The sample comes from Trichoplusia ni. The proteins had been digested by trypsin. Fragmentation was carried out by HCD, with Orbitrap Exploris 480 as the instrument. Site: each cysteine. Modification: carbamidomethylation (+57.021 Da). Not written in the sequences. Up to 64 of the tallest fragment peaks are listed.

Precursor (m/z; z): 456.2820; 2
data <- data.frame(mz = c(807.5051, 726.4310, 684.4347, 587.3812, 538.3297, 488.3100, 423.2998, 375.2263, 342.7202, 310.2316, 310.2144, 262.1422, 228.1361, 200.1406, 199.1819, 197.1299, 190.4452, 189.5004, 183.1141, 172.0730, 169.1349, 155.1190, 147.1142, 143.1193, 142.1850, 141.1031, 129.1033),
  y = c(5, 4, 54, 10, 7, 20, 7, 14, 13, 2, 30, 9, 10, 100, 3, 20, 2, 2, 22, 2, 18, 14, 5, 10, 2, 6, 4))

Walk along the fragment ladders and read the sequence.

The precursor ion (m/z 456.2820, charge 2+) has a neutral mass of 910.549 Da.

Reading from the C-terminal end, the y series starts at water plus a proton (19.018):
y1 147.1142: +128.0964 = K
y2 262.1422: +115.0280 = D
y3 375.2263: +113.0841 = L/I
y4 488.3100: +113.0837 = L/I
y5 587.3812: +99.0712 = V
y6 684.4347: +97.0535 = P
Difference between MH+ and the last y ion: 227.12 = maybe A + R, or L/I + N, or Q + V; order not shown

Result: {227.12}PVLLDK, incomplete where a mass is shown. L is written for L/I.

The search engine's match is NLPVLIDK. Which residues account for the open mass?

227.12 Da is NL, whose residues add up to 227.127.
Calculated mass 910.549 Da; observed 910.549 Da.

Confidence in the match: secure, 99%
Identified fragments: 129.1033 [y1-H2O]; 147.1142 [y1]; 169.1349 [PV-CO internal]; 197.1299 [PV internal]; 200.1406 [a2]; 228.1361 [b2]; 262.1422 [y2]; 310.2144 [LPV internal]; 342.7202 [y6^2]; 375.2263 [y3]; 423.2998 [LPVL internal]; 488.3100 [y4]; 538.3297 [PVLID internal]; 587.3812 [y5]; 684.4347 [y6]